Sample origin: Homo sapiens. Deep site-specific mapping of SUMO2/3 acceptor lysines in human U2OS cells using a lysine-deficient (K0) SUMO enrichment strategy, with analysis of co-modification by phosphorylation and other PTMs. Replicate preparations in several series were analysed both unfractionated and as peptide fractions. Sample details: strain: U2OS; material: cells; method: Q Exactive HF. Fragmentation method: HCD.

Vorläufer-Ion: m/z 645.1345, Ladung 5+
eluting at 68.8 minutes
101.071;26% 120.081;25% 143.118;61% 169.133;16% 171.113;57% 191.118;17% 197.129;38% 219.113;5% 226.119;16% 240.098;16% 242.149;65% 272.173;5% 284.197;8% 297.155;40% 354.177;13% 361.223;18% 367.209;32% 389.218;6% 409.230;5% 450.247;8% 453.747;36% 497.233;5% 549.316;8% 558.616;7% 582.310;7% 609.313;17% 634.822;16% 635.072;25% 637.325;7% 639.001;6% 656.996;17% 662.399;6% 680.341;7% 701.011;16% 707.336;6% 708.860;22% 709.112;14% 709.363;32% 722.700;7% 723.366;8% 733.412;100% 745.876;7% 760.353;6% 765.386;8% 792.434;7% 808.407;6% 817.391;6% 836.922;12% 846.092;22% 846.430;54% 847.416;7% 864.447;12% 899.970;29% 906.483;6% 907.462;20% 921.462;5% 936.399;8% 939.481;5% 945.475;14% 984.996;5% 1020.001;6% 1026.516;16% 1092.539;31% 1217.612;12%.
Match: GLAFPAQPQQQQQPPHHLPQQMPVQHPR selected as M+1
ID confidence: more likely than not, 80%
Observed mass: 3220.636 Da (M+1 peak)
Identified fragments: [(733.412, "y6"), (242.149, "b3"), (143.118, "a2"), (171.113, "b2"), (846.430, "y21³⁺ M+1"), (297.155, "int. PAQ"), (197.129, "int. PV"), (367.209, "y6²⁺"), (899.970, "y15²⁺"), (101.071, "imm Q"), (120.081, "imm F"), (846.092, "y21³⁺"), (361.223, "a4"), (609.313, "y10²⁺"), (191.118, "int. AF-CO"), (169.133, "int. PV-CO"), (226.119, "int. QP"), (354.177, "int. QPQ"), (1217.612, "y10"), (864.447, "y7"), (765.386, "b8-NH3"), (582.310, "int. PPHHL"), (847.416, "y7-NH3"), (389.218, "b4"), (219.113, "int. AF"), (409.230, "y3"), (272.173, "y2")]